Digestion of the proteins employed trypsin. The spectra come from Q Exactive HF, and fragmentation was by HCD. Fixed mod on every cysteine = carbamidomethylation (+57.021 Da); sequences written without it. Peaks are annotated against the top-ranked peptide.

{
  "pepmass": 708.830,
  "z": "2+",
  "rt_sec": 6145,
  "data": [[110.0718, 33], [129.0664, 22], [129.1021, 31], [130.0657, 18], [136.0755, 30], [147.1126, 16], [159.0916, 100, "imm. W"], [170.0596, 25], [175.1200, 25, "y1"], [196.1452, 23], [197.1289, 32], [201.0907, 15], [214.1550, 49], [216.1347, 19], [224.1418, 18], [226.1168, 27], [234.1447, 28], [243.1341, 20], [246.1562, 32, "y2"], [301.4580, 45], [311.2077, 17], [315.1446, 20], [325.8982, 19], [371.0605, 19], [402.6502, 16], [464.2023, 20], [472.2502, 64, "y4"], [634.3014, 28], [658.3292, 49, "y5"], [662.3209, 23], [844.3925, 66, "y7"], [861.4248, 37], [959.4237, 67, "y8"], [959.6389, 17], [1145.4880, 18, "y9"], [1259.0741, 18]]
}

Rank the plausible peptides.
1. LGTWDGEWPEAR: almost certain